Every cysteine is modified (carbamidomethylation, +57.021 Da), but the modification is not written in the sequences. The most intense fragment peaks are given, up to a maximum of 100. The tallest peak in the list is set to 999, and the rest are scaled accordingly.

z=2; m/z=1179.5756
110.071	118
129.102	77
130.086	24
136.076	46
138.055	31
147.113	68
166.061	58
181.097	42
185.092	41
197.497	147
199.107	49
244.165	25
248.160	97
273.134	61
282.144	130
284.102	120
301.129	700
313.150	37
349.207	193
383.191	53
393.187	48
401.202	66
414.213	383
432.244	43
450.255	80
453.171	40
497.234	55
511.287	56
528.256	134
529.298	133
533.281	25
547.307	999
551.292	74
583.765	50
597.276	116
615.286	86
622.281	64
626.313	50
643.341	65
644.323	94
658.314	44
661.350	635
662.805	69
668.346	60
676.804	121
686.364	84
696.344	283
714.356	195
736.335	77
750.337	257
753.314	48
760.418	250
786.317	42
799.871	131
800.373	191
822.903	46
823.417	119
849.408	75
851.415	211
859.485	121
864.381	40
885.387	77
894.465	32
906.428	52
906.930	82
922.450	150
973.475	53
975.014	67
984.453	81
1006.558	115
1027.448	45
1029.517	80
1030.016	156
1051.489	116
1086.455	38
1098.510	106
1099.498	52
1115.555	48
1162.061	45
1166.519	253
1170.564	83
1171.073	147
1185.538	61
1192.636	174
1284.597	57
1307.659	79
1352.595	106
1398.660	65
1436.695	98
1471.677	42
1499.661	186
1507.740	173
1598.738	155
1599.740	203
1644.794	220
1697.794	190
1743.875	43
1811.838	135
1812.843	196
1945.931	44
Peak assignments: y1 at 147.11 | y2 at 248.16 | y3 at 349.21 | y4 at 450.26 | y5 at 547.31 | y6 at 661.35 | y7 at 760.42 | y8 at 859.49 | y9 at 1006.56 | y10 at 1192.64 | y11 at 1307.66 | y12 at 1436.70 | y13 at 1507.74 | y14 at 1644.79 | y14++ at 822.90 | y15 at 1743.88 | y18++ at 1029.52 | b2 at 301.13 | b3 at 414.21 | b4 at 528.26 | b5 at 615.29 | b6 at 714.36 | b7 at 851.42 | b8 at 922.45 | b9 at 1051.49 | b10 at 1166.52 | b10++ at 583.77 | b11 at 1352.60 | b11++ at 676.80 | b12 at 1499.66 | b12++ at 750.34 | b13 at 1598.74 | b13++ at 799.87 | b14 at 1697.79 | b14++ at 849.41 | b15 at 1811.84 | b15++ at 906.43 | y1-H2O at 129.10 | y1-NH3 at 130.09 | y4-H2O at 432.24 | y5-H2O at 529.30 | y6-H2O at 643.34 | y6-NH3 at 644.32 | b5-H2O at 597.28 | b6-H2O at 696.34 | a2 at 273.13 | a6 at 686.36 | a7 at 823.42 | a12 at 1471.68 | p-H2O++ at 1170.56 | p-NH3++ at 1171.07 | internal PT-H2O at 181.10 | internal PT at 199.11 | internal NPT at 313.15 | internal PTTT at 401.20 | internal HAED at 453.17 | imm H at 110.07 | imm Y at 136.08 | b13++ isotope at 800.37 | b15++ isotope at 906.93 | y18++ isotope at 1030.02 | b13 isotope at 1599.74 | b15 isotope at 1812.84
Best hit: YHINSVHAEDWFVVNPTTTK
Confidence: confident
Theoretical neutral mass: 2357.1440 Da
Precursor error: -3.1 ppm
Explained intensity: 81%
Source protein: Zinc finger protein 512 (ZNF512, Q96ME7)
Residues whose order the peaks leave open: Y1-H2

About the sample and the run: organism=Homo sapiens. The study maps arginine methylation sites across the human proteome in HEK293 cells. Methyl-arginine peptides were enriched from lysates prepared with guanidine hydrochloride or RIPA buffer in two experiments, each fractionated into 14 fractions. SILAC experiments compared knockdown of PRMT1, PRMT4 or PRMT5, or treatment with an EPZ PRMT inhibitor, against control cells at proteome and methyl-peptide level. Sample details: strain: HEK293; material: cells; extract: total proteome; method: SILAC labelling; fraction: 01. Digestion of the proteins employed trypsin. Peptide fragmentation: HCD.